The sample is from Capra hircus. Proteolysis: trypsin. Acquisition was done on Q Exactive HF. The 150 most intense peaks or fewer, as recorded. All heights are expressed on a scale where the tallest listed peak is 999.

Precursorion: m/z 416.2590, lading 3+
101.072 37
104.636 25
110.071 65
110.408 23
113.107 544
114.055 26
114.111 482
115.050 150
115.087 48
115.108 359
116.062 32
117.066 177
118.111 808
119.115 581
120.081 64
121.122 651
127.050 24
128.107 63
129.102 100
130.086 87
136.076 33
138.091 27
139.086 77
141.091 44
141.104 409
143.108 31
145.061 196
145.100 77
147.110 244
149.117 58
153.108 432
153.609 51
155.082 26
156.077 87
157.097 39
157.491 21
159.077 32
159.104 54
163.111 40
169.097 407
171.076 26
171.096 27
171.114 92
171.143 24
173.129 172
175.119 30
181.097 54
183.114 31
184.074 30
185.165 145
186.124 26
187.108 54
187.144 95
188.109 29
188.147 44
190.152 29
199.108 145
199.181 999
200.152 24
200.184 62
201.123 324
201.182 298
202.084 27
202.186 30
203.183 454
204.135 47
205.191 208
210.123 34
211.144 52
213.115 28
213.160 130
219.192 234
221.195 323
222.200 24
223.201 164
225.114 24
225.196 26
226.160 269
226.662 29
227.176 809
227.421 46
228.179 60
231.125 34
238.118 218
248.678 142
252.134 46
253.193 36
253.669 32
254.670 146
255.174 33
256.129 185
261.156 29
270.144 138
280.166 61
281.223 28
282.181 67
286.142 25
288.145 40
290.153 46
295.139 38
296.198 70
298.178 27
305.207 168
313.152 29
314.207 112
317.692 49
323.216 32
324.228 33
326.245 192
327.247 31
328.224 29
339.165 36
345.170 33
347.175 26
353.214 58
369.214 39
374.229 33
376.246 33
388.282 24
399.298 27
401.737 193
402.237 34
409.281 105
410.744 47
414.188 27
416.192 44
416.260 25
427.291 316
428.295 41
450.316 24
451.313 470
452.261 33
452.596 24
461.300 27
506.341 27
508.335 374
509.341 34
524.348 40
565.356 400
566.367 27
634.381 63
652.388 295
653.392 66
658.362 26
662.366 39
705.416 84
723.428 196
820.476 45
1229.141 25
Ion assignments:
- 451.313: y1 +K(+304.21)
- 226.160: y1++
- 508.335: y2 +G
- 254.670: y2++
- 565.356: y3 +G
- 652.388: y4 +S
- 723.428: y5 +A
- 820.476: y6 +P
- 410.744: y6++
- 227.176: b2 +LL
- 326.245: b3 +V
- 427.291: b4 +T
- 524.348: b5 +P
- 634.381: y4-H2O
- 317.692: y4-H2O++
- 705.416: y5-H2O
- 353.214: y5-H2O++
- 401.737: y6-H2O++
- 452.261: y7-H2O++
- 409.281: b4-H2O
- 199.181: a2
- 416.260: prec+++
- 238.118: internal PAS-H2O
- 252.134: internal TPA-H2O
- 256.129: internal PAS
- 270.144: internal TPA
- 314.207: internal LVT
- 113.107: reporter
- 114.111: reporter
- 115.108: reporter
- 118.111: reporter
- 119.115: reporter
- 121.122: reporter
- 200.184: a2 isotope
- 226.662: y1++ isotope
- 228.179: b2 isotope
- 255.174: y2++ isotope
- 327.247: b3 isotope
- 402.237: y6-H2O++ isotope
- 428.295: b4 isotope
- 509.341: y2 isotope
- 653.392: y4 isotope
Candidate: LLVTPASGGK(+304.21)
Match probability: 99%
Competing matches: none
Modifications: an iTRAQ 8-plex tag on K10 | Theoretical neutral mass: 1245.7599 Da | Intensity explained: 54% | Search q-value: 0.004 | Order taken from the database: none